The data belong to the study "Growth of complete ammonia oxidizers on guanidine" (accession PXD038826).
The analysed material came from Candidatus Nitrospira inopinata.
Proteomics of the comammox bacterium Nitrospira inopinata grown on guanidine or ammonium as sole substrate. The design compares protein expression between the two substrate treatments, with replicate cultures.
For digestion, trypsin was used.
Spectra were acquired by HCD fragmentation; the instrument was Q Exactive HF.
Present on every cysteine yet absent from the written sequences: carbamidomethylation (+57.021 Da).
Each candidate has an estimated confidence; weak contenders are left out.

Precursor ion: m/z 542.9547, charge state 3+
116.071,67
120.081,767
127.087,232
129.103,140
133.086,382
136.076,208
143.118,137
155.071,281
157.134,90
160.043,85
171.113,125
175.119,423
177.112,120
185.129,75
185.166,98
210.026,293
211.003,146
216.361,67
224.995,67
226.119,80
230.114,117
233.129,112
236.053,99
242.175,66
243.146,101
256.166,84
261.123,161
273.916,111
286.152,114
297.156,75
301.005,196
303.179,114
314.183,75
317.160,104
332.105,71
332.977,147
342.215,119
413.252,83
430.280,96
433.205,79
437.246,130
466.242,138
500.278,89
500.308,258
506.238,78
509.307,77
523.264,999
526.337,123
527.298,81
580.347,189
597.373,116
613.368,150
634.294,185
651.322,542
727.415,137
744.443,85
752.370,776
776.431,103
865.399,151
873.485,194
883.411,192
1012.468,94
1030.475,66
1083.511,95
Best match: VAK(carb)ALAFMTQGYQR, 80%; else (carb)-VAKALAFMTQGYQR, 10%
From protein: GTP cyclohydrolase 1 (folE, A0A0S4KRI1) | Residues: 56-69 | Protein's organism: Candidatus Nitrospira | Measured neutral mass: 1625.842 Da
Fragment assignments for the first candidate: 120.081 (immonium F); 136.076 (immonium Y); 143.118 (a2); 157.134 (internal AL-28); 171.113 (b2); 175.119 (y1); 185.129 (internal AL); 230.114 (internal TQ); 243.146 (internal AK(carb)); 256.166 (internal ALA); 286.152 (y2-17); 303.179 (y2); 314.183 (internal AK(carb)A); 342.215 (b3); 413.252 (b4); 433.205 (y7-18^2+); 466.242 (y3); 506.238 (y4-17); 509.307 (b5-17); 523.264 (y4); 526.337 (b5); 580.347 (b6-17); 597.373 (b6); 634.294 (y5-17); 651.322 (y5); 727.415 (b7-17); 744.443 (b7); 752.370 (y6); 865.399 (y7-18); 883.411 (y7); 1012.468 (y8-18); 1030.475 (y8); 1083.511 (y9-18)